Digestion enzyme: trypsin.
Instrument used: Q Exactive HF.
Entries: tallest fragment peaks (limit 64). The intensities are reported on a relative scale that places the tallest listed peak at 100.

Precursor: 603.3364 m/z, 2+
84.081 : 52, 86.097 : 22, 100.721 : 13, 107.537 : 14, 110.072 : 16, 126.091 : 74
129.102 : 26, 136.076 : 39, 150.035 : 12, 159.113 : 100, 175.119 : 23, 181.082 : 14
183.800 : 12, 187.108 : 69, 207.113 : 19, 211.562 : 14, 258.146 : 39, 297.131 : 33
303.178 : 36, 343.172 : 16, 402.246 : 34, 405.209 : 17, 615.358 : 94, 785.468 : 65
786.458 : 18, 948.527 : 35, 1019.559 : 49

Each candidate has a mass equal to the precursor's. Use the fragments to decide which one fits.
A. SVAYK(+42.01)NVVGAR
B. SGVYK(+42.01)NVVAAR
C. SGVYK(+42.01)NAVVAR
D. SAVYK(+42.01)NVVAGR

SVAYK(+42.01)NVVGAR, choice A. Matched b and y ions stand at 9 for A, 1 for B, 1 for C and 7 for D.

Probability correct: 99%
Peak identities: 159.11 a2; 615.36 y6; 126.09 imm(K(ac)-NH3); 187.11 b2; 785.47 y7; 1019.56 y9; 258.15 b3; 136.08 imm(Y); 303.18 y3; 948.53 y8; 402.25 y4; 175.12 y1